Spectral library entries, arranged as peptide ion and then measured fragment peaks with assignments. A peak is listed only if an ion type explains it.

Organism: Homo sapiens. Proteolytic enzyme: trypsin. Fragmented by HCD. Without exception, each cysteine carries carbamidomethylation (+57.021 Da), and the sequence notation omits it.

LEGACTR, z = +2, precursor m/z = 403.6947
[112.09,17] [immonium R-17]; [129.07,12] [int. GA]; [133.04,69] [immonium C(cam)]; [158.09,28] [y1-17];
[175.12,108] [y1]; [215.14,424] [a2]; [243.13,109] [b2]; [254.12,16] [y4^2];
[259.14,51] [y2-17]; [276.17,65] [y2]; [289.10,28] [int. GAC]; [300.16,15] [b3];
[419.17,59] [y3-17]; [436.20,89] [y3]; [507.23,51] [y4]; [547.23,44] [y5-17];
[564.26,1000] [y5]; [675.29,88] [y6-18]; [693.30,522] [y6]
Confidence in the match: 99%

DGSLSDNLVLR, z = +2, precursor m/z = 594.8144
[145.06,234] [a2]; [173.06,221] [b2]; [175.12,530] [y1]; [242.08,218] [b3-18];
[260.09,301] [b3]; [288.20,162] [y2]; [387.27,94] [y3]; [614.40,273] [y5];
[711.41,95] [y6-18]; [729.42,209] [y6]; [816.46,1000] [y7]; [929.54,635] [y8]
Confidence in the match: 99%